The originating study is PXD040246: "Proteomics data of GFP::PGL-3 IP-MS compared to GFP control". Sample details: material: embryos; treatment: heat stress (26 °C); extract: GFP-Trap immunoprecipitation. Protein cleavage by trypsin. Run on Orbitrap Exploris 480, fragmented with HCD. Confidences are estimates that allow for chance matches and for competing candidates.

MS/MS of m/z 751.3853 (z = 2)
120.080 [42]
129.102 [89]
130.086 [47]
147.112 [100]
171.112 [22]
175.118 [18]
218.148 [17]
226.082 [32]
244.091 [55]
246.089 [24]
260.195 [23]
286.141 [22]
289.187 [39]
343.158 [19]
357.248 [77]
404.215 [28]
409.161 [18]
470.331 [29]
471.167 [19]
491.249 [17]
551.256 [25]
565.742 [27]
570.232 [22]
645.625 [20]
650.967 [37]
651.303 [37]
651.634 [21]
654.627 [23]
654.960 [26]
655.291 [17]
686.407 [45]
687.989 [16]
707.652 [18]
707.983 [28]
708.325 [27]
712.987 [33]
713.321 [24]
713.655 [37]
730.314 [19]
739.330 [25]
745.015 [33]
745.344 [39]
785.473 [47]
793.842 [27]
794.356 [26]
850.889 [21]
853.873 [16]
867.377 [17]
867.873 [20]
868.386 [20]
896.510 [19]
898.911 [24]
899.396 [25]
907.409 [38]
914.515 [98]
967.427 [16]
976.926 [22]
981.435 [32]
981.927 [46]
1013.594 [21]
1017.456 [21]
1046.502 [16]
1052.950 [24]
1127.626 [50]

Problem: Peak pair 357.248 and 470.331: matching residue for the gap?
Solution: The gap comes to 113.083. The residue that fits is leucine or isoleucine (L/I), residue mass 113.084.

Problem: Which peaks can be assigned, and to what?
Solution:
129.102 → y1-H2O
130.086 → y1-NH3
147.112 → y1
226.082 → b2-H2O
244.091 → b2
260.195 → y2
343.158 → int. NVE
357.248 → y3
470.331 → y4
471.167 → b4-H2O
570.232 → b5-H2O
686.407 → y6
785.473 → y7
896.510 → y8-H2O
899.396 → b8-H2O
914.515 → y8
1127.626 → y10

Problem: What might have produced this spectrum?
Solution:
  ENMNVEVTDLPIK	0.99

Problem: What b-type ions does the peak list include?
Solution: b2.

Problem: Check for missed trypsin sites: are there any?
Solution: No, none.